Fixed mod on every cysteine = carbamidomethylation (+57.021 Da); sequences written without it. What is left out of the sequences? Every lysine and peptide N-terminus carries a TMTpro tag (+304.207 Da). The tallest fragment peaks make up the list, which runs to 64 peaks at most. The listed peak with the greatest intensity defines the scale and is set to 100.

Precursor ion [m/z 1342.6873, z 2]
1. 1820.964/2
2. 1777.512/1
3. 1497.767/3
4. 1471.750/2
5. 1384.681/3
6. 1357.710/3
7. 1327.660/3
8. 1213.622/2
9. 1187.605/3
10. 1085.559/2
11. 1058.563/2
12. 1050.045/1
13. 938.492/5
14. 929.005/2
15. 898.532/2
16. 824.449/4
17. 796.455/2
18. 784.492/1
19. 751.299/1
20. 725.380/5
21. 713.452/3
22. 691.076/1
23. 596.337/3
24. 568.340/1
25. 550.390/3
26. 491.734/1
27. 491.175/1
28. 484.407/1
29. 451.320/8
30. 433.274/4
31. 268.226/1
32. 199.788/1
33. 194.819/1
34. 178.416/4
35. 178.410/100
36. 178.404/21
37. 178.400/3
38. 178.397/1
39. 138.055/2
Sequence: QYEVNFQNGIECGGAYVK [0.99]
PTMs: only the fixed ones
Formula: C107[13C]14H184N26[15N]4O36S
Precursor error: +1.5 ppm
Bond coverage: 16 of 17
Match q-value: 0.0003
Organism: Homo sapiens
Precursor neutral mass: 2683.360 Da
Peptide ends: one end was not made by the enzyme
Annotation:
451.320 → y1
550.390 → y2
713.452 → y3
784.492 → y4
898.532 → y6
1058.563 → y7
1187.605 → y8
1357.710 → y10
1471.750 → y11
433.274 → b1
596.337 → b2
725.380 → b3
824.449 → b4
938.492 → b5
1085.559 → b6
1213.622 → b7
1327.660 → b8
1384.681 → b9
1497.767 → b10
568.340 → a2
796.455 → a4

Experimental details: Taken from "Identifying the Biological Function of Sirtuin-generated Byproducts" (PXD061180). The sample material stems from Homo sapiens. HCT116 NP-40 lysates treated 30 min with 1 mM metabolite or water, heated 48-58 °C, soluble fraction pooled, SP3 trypsin/LysC digestion, TMTpro labelling, basic RP fractionation (12 fractions), nanoLC-MS/MS on Orbitrap Fusion Lumos, HCD MS2. Conditions of this sample: strain: HCT116; material: cell lysate; extract: soluble fraction after 48-58 °C heat gradient; multiplexed treatments: water control, O-acetyl-ADP-ribose, ADP-ribose, nicotinamide, NAD, AMP (1 mM each). Cleaved with trypsin. The instrument was Orbitrap Fusion Lumos, and the fragmentation method was HCD.